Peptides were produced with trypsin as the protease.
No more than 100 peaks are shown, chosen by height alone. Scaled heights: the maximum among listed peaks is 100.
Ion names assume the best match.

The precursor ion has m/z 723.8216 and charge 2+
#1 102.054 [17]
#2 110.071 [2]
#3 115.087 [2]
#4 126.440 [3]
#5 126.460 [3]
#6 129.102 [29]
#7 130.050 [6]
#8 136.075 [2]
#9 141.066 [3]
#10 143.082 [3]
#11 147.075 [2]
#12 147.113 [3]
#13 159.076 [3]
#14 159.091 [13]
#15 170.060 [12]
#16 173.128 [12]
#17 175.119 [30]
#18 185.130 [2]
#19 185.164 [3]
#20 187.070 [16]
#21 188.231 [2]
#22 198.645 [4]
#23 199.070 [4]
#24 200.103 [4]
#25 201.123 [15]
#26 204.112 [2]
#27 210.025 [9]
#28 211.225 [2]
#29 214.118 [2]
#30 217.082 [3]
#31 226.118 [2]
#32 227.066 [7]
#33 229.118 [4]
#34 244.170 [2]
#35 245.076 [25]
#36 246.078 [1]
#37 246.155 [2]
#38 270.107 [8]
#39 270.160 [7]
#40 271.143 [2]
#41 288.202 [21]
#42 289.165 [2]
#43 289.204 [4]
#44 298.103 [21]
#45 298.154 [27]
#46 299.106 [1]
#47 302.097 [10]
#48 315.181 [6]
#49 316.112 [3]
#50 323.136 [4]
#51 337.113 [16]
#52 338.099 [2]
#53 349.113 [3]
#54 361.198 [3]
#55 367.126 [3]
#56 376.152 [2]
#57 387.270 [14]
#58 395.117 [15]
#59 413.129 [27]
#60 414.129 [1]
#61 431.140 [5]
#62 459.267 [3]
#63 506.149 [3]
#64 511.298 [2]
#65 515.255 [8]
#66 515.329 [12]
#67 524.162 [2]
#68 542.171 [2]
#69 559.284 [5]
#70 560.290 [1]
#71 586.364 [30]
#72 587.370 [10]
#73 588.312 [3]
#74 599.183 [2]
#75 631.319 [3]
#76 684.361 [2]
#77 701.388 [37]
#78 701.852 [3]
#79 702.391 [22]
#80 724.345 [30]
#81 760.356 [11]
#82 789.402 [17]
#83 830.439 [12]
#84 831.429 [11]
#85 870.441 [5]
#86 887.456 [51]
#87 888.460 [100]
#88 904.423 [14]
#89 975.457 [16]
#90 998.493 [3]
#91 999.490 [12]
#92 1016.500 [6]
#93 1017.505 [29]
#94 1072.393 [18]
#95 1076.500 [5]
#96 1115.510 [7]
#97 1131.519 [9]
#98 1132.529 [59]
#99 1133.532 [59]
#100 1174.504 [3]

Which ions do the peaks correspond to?
175.119,y1 +R
288.202,y2 +L
387.270,y3 +V
515.329,y4 +Q
586.364,y5 +A
701.388,y6 +D
830.439,y7 +E
887.456,y8 +G
1016.500,y9 +E
1131.519,y10 +D
187.070,b2 +EG
316.112,b3 +E
431.140,b4 +D
684.361,y6-NH3
998.493,y9-H2O
298.103,b3-H2O
413.129,b4-H2O
542.171,b5-H2O
102.054,a1
159.076,a2
302.097,internal GED
289.204,y2 M+1
299.106,b3-H2O M+1
414.129,b4-H2O M+1
587.370,y5 M+1
702.391,y6 M+1

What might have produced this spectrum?
EGEDEGEDAQVLR (confidence 99%)
Likely also present: WKGTADSGNAVWR (2+), giving b2 315.181, y2 361.198, y7 789.402, y8 904.423, y9 975.457, y11 1133.532